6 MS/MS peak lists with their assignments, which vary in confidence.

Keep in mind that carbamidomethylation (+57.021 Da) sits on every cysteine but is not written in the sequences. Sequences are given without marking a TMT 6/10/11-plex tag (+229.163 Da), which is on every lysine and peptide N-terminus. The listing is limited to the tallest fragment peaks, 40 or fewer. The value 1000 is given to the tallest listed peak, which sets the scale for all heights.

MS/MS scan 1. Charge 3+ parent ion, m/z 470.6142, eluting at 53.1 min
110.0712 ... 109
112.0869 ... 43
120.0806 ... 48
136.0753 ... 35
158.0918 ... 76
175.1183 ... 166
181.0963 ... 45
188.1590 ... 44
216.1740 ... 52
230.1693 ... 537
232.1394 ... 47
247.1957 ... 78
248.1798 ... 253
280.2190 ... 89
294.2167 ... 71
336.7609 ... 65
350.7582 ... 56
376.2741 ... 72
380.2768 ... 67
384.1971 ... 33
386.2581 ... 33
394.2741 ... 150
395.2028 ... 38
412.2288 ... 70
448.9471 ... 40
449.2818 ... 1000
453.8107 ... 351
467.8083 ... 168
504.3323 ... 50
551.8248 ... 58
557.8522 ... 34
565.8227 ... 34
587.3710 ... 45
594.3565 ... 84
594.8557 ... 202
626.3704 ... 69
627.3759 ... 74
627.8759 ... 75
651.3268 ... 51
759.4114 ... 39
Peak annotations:
* 175.1183 = y1 +R
* 232.1394 = y2 +G
* 294.2167 = b1++ +K
* 350.7582 = b2++ +L
* 394.2741 = b3++ +S
* 467.8083 = b4++ +F
* 158.0918 = y1-NH3
* 412.2288 = y4-CH4SO
* 759.4114 = y7-CH4SO
* 449.2818 = precursor-CH4SO+++
* 112.0869 = immonium R-NH3
* 120.0806 = immonium F
* 230.1693 = tag ion
Possible sequences: {"KLSFPM(+15.99)GR": "85%"}
Modifications: oxidation on M6
Elemental formula: C58[13C]8H110N14[15N]2O15S
Mass error: -4.2 ppm
Matched intensity: 53%

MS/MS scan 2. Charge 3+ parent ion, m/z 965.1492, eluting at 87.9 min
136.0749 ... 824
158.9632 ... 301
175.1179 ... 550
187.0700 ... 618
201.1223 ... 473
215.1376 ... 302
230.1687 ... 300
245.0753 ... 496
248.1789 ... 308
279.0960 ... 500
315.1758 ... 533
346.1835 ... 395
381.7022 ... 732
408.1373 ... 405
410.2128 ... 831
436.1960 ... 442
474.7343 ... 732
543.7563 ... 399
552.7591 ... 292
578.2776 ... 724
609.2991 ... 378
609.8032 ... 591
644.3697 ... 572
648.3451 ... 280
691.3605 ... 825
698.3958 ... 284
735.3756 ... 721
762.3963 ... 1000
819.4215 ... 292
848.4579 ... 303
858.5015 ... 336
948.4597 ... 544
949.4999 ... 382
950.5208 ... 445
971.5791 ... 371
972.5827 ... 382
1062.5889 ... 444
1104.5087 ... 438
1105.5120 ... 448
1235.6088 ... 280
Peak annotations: none
Possible sequences: no reliable match

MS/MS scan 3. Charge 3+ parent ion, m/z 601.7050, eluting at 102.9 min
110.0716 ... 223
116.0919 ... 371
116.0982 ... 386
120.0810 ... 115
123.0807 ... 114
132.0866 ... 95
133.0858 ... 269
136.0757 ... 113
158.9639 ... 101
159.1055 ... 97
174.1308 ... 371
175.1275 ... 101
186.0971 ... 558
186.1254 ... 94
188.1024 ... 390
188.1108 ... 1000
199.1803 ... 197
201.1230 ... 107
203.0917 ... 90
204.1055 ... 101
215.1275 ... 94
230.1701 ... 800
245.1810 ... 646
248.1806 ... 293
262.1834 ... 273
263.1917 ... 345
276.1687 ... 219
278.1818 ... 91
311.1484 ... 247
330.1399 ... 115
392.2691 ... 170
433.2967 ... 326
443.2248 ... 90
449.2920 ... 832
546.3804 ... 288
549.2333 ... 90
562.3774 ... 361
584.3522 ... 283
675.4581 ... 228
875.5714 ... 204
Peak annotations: none
Possible sequences: none found

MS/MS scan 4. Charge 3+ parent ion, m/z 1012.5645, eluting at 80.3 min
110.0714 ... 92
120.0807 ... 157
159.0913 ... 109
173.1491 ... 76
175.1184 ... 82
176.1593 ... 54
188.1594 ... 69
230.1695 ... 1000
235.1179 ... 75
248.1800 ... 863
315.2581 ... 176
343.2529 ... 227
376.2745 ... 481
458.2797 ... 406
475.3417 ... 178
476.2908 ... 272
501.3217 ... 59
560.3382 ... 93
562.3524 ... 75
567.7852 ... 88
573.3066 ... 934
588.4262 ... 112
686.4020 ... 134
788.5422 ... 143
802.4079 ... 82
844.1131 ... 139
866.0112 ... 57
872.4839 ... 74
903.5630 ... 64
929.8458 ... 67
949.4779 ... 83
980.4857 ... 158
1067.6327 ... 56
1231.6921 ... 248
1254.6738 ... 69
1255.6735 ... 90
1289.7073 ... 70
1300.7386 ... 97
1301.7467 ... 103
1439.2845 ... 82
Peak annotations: none
Possible sequences: no peptide assigned

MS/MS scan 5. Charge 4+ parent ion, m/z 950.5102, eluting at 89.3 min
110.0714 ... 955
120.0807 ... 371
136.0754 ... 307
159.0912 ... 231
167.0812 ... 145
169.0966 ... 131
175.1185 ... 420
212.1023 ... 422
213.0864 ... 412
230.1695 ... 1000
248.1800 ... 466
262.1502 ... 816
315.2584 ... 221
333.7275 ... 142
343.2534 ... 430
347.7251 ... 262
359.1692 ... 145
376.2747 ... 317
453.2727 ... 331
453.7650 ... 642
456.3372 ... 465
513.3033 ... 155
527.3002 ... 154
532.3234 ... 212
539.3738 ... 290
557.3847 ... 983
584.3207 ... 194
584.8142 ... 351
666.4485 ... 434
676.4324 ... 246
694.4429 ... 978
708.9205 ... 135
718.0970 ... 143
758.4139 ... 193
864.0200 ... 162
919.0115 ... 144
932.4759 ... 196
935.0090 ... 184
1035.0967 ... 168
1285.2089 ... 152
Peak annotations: none
Possible sequences: no confident match

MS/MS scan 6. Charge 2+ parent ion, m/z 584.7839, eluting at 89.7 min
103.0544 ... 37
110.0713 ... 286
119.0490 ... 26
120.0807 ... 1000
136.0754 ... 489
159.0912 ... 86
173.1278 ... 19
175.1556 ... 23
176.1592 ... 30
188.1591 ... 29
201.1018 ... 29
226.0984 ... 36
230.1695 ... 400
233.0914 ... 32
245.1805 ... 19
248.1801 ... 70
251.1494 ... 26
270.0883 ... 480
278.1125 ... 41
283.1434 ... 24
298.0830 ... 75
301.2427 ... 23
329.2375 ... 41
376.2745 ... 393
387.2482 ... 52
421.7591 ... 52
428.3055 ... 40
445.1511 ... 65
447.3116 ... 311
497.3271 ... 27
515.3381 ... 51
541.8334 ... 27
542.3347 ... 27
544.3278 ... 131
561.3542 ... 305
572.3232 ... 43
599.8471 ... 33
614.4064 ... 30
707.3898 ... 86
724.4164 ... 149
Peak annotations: none
Possible sequences: unidentified

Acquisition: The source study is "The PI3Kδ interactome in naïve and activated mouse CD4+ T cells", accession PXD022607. Sample origin: Mus musculus. Recorded for this sample: material: CD4+ T cell blasts; extract: streptavidin affinity purification; mixed: p110δ-AviTag vs control pull-down, unstimulated vs TCR-stimulated. Proteins were proteolysed with trypsin. Recorded with HCD fragmentation (instrument: Q Exactive Plus).